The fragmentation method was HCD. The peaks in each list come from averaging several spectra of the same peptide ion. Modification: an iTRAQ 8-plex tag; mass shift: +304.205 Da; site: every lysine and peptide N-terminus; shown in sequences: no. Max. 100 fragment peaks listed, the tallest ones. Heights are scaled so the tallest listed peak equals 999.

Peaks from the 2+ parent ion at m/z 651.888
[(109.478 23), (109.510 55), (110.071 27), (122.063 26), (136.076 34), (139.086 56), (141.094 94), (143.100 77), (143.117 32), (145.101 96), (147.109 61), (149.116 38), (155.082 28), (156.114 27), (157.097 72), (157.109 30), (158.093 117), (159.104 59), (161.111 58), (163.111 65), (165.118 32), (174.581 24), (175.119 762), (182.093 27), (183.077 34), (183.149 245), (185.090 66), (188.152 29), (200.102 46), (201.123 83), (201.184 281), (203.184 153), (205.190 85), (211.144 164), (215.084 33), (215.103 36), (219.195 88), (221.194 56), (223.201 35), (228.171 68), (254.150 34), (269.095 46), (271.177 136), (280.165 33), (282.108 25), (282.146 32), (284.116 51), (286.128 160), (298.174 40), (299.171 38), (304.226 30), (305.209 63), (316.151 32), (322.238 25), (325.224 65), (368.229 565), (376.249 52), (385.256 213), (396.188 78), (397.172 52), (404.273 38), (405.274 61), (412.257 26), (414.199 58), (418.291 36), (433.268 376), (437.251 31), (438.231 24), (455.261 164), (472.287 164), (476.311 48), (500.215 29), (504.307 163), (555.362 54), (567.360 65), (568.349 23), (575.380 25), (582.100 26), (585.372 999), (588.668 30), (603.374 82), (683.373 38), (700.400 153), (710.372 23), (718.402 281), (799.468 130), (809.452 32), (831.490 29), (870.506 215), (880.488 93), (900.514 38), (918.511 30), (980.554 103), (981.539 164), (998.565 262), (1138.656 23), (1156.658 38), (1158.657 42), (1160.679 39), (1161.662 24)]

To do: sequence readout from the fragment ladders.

Converting the precursor at m/z 651.888 (2+) to neutral mass gives 1301.761 Da.

Stepping through the y ions from the C-terminus, beginning from water plus a proton (19.018):
y1 175.119: +156.101 = R
y3 385.256: +210.137 = a gap, perhaps L/I + P
y4 472.287: +87.031 = S
y5 585.372: +113.085 = L/I
y6 700.400: +115.028 = D
y7 799.468: +99.068 = V
y8 870.506: +71.038 = A
Last y -> MH+ (whole peptide): 432.26 = Q with the terminal +304.21

Starting from a proton (1.007), the b series reads from the N-terminus:
b1 433.268: +432.261 = Q with the terminal +304.21
b2 504.307: +71.039 = A
b3 603.374: +99.067 = V
b4 718.402: +115.028 = D
b5 831.490: +113.088 = L/I
b6 918.511: +87.021 = S
Step from the last b ion to MH+ less water: 366.25 = residues left unassigned

That gives QAVDLS[210.137]R; these steps do not settle the rest. L stands for leucine or isoleucine, which have the same mass.

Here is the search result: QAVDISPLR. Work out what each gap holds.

Gap 210.137 -> PL (210.137)
Total: 1301.761 Da calculated, 1301.761 Da from the precursor.

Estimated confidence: 99%
What each peak is: y1 at 175.12; y3 at 385.26; y4 at 472.29; y5 at 585.37; y6 at 700.40; y7 at 799.47; y8 at 870.51; b1 at 433.27; b2 at 504.31; b3 at 603.37; b4 at 718.40; b5 at 831.49; b6 at 918.51; y1-H2O at 157.11; y1-NH3 at 158.09; y2-NH3 at 271.18; y3-NH3 at 368.23; y4-NH3 at 455.26; y5-H2O at 567.36; y5-NH3 at 568.35; y6-NH3 at 683.37; b6-H2O at 900.51; a1 at 405.27; a2 at 476.31; a3 at 575.38; internal SP-CO at 157.10; internal PL-CO at 183.15; internal SP at 185.09; internal IS at 201.12; internal PL at 211.14; internal VD at 215.10; internal ISP-H2O at 280.17; internal ISP at 298.17; internal DIS at 316.15; tag ion at 305.21